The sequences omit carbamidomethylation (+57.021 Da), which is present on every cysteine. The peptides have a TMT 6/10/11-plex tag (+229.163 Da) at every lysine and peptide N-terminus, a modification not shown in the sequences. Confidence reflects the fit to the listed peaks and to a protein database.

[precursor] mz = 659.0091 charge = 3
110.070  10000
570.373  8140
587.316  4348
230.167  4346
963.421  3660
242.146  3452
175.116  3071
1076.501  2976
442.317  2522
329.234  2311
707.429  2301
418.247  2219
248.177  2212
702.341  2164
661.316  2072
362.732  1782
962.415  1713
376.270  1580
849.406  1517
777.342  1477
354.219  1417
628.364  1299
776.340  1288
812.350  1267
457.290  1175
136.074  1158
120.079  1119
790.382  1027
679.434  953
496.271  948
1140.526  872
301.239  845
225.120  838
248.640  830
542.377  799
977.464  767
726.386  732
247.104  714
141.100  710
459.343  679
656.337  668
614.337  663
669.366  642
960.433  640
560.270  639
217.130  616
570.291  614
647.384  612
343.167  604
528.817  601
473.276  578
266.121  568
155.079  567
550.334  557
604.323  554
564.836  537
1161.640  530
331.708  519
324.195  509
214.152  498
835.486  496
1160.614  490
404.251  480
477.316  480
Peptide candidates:
* VIQHQYQFN[+0.9840]NLGQR (confidence 0.99)
Modified residues: deamidation on N9; Formula: C85[13C]4H136N25[15N]O25; Observed mass: 1974.005 Da; Order not shown by the fragments: L11-Q13
Matched peaks: 175.116 is y1+ +R, 473.276 is y4+ +LGQ, 587.316 is y5+ +N, 702.341 is y6+ +N[+0.9840], 849.406 is y7+ +F, 977.464 is y8+ +Q, 1140.526 is y9+ +Y, 329.234 is b1+ +V, 442.317 is b2+ +I, 570.373 is b3+ +Q, 707.429 is b4+ +H, 354.219 is b4++, 835.486 is b5+ +Q, 418.247 is b5++, 343.167 is y3-NH3+, 570.291 is y5-NH3+, 960.433 is y8-NH3+, 301.239 is a1+, 542.377 is a3+, 679.434 is a4+, 214.152 is int(IQ-CO), 242.146 is int(IQ), 266.121 is int(QH), 110.070 is imm. H, 120.079 is imm. F, 136.074 is imm. Y, 230.167 is cleaved tag

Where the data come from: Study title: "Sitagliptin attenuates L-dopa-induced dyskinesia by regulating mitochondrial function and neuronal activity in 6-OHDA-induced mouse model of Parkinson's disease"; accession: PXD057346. The sample was taken from Mus musculus. The sample: run type: fraction series; material: striatum; mixed conditions: vehicle + L-dopa and sitagliptin + L-dopa; fraction: fraction 01. Cleaved with trypsin. The instrument in this experiment was Orbitrap Exploris 240; ions were fragmented by HCD.